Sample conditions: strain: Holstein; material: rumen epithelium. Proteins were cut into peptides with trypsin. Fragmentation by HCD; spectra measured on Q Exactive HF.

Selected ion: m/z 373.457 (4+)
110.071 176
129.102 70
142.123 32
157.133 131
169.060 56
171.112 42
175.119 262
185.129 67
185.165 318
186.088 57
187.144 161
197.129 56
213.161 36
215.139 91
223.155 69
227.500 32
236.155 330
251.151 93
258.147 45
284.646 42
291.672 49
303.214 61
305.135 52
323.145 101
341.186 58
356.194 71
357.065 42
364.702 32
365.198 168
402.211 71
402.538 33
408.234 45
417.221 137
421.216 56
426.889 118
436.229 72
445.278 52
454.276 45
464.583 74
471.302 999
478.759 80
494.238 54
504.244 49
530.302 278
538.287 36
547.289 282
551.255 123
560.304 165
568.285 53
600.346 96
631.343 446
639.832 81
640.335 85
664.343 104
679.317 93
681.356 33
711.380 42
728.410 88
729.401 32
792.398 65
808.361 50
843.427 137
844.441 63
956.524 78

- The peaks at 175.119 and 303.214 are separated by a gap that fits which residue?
  The residue matching the gap of 128.095 is lysine (K), residue mass 128.095.

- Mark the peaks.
  175.119 y_1, 303.214 y_2, 471.302 y_4, 236.155 y_4^2, 600.346 y_5, 728.410 y_6, 364.702 y_6^2, 843.427 y_7, 956.524 y_8, 478.759 y_8^2, 547.289 y_9^2, 365.198 y_9^3, 639.832 y_11^2, 426.889 y_11^3, 464.583 y_12^3, 213.161 b_2, 454.276 y_4-17, 291.672 y_5-18^2, 711.380 y_6-17, 356.194 y_6-17^2, 538.287 y_9-18^2, 185.165 a_2, 171.112 internal LG, 186.088 internal GQ, 223.155 internal HL-28, 251.151 internal HL, 323.145 internal GQH, 436.229 internal LGQH, 494.238 internal QHLD, 110.071 Imm-H, 640.335 y_11^2 13C

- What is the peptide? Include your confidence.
  VLGQHLDQEPAKR
Confidence: 0.99

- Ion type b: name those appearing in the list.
  b2.

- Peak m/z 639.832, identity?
  m/z 639.832, ion y_11^2, the last 11 residues (GQHLDQEPAKR), charge 2+.

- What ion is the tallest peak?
  Ion: y_4. m/z: 471.302. Corresponds to the last 4 residues (PAKR), charge 1+.